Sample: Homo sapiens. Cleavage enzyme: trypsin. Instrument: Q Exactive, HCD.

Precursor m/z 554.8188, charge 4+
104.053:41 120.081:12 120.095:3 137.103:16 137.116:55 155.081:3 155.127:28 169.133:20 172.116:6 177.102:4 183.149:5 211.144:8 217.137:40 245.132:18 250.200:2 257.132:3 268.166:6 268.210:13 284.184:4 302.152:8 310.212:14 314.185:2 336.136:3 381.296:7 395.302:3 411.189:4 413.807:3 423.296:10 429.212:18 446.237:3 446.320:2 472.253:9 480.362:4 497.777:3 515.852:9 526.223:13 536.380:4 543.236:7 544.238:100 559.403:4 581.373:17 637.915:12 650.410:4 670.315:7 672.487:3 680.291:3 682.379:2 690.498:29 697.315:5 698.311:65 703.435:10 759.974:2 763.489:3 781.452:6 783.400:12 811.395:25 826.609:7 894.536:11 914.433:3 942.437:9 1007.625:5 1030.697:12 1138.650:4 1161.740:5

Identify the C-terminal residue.
Residue: lysine (K).

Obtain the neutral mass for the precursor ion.
2215.246 Da, from (m/z − 1.00728) × 4.

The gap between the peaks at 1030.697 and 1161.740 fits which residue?
Taking the difference yields 131.043, in agreement with methionine (M), residue mass 131.040.

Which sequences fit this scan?
R[Label:13C(6)15N(4)]FDDPGLMLMGFK[Label:13C(6)15N(2)]PLVLLK[Label:13C(6)15N(2)] (almost certain)

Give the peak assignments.
| m/z | ion |
|---|---|
| 104.05 | Imm-M |
| 120.08 | Imm-F |
| 137.12 | y1-H2O |
| 155.08 | internal PG |
| 155.13 | y1 |
| 183.15 | internal PL-CO |
| 211.14 | internal PL |
| 217.14 | internal LM-CO |
| 245.13 | internal LM |
| 250.20 | y2-H2O |
| 268.17 | internal PGL |
| 268.21 | y2 |
| 284.18 | internal FK[Label:13C(6)15N(2)] |
| 302.15 | internal GLM |
| 310.21 | internal PLV |
| 314.19 | b2 |
| 336.14 | internal MGF |
| 381.30 | y3 |
| 413.81 | y7 2+ |
| 423.30 | internal PLVL |
| 429.21 | b3 |
| 446.32 | internal K[Label:13C(6)15N(2)]PLV |
| 480.36 | y4 |
| 515.85 | y9 2+ |
| 526.22 | b4-H2O |
| 536.38 | internal PLVLL |
| 544.24 | b4 |
| 581.37 | y10 2+ |
| 637.92 | y11 2+ |
| 670.32 | a6 |
| 690.50 | y6 |
| 698.31 | b6 |
| 703.44 | y12 2+ |
| 759.97 | y13 2+ |
| 783.40 | a7 |
| 811.40 | b7 |
| 826.61 | y7 |
| 942.44 | b8 |
| 1030.70 | y9 |
| 1161.74 | y10 |

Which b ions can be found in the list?
b2, b3, b4, b6, b7 and b8.

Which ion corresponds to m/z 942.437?
That's b8 at m/z 942.437, in other words the first 8 residues (RFDDPGLM), charge 1+.